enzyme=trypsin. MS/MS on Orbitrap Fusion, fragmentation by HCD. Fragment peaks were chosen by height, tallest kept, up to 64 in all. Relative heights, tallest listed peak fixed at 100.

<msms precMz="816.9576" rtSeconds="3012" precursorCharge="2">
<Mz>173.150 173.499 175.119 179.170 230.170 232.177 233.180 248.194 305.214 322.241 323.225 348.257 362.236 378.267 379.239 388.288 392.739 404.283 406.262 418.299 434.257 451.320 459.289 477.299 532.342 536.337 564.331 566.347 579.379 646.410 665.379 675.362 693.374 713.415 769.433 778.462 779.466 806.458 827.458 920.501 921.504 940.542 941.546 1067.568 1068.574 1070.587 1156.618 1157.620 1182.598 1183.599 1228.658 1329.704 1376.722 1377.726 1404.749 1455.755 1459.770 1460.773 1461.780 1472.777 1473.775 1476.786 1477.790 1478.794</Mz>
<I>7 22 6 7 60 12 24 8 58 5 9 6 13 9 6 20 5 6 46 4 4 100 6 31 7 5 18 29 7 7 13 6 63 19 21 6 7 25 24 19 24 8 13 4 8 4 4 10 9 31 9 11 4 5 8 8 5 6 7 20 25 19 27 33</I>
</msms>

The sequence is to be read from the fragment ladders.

Precursor at m/z 816.9576 and 2+, hence neutral mass 1631.901 Da.

Stepping through the y ions from the C-terminus, beginning from water plus a proton (19.018):
y1 451.320: +432.302 = K(+304.21)
y2 566.347: +115.027 = D
y3 713.415: +147.068 = F
y4 827.458: +114.043 = N
y5 940.542: +113.084 = L/I
y7 1156.618: +216.076 = perhaps D + T, or E + S (order unknown)
Last y ion to whole peptide (MH+): 476.29 = perhaps A + T, after taking off the terminal +304.21 (order unknown)

Reading from the N-terminal end, the b series starts at a proton (1.007):
b1 406.262: +405.255 = T with the terminal +304.21
b2 477.299: +71.037 = A
b3 564.331: +87.032 = S
b4 693.374: +129.043 = E
b5 806.458: +113.084 = L/I
b6 920.501: +114.043 = N
b7 1067.568: +147.067 = F
b8 1182.598: +115.030 = D
MH+ less water exceeds the last b ion by 432.30, corresponding to K(+304.21)

(tmtpro)-TASEINFDK(tmtpro), calculated mass 1631.902 Da, is the peptide that was matched. The mass differences alone cannot distinguish L from I.

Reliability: 99%
Assignments: 305.214 -> whole tag, 378.267 -> a1, 406.262 -> b1, 451.320 -> y1, 459.289 -> b2-H2O, 477.299 -> b2, 536.337 -> a3, 564.331 -> b3, 566.347 -> y2, 665.379 -> a4, 675.362 -> b4-H2O, 693.374 -> b4, 713.415 -> y3, 778.462 -> a5, 806.458 -> b5, 827.458 -> y4, 920.501 -> b6, 940.542 -> y5, 1067.568 -> b7, 1156.618 -> y7, 1182.598 -> b8